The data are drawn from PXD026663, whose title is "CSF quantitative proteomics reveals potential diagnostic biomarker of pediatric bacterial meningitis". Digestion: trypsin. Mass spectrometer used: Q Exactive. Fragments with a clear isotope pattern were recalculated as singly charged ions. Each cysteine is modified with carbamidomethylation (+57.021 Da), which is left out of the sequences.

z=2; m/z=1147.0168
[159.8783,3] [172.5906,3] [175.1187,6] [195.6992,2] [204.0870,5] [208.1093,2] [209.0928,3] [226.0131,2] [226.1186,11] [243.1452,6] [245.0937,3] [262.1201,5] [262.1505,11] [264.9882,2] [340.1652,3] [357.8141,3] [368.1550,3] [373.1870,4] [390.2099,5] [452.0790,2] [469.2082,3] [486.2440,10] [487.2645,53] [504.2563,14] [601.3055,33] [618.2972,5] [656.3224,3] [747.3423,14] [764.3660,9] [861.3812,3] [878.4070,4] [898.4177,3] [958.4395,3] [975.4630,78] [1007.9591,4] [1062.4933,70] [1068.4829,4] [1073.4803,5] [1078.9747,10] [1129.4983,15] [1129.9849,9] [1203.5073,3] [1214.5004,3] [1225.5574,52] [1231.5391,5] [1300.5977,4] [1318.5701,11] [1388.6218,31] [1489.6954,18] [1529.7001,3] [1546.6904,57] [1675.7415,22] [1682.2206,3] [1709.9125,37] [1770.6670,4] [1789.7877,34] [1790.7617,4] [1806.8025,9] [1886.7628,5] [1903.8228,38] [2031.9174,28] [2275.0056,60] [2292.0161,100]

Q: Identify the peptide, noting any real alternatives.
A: FNKNNEGTYYSPNYNPQSR, 0.99

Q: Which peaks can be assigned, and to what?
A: y1 (175.1187), y2 (262.1505), y4 (487.2645), y5 (601.3055), y6 (764.3660), y7 (878.4070), y8 (975.4630), y9 (1062.4933), y10 (1225.5574), y11 (1388.6218), y13 (1546.6904), y14 (1675.7415), y15 (1789.7877), y18^2+ (1073.4803), b2 (262.1201), b3 (390.2099), b4 (504.2563), b5 (618.2972), b6 (747.3423), b9 (1068.4829), b10 (1231.5391), b11 (1318.5701), b16 (1903.8228), y7-NH3 (861.3812), y8-NH3 (958.4395), y17-NH3^2+ (1007.9591), b2-NH3 (245.0937), b3-NH3 (373.1870), b4-H2O (486.2440), b10-NH3 (1214.5004), PQ internal (226.1186), NK internal (243.1452)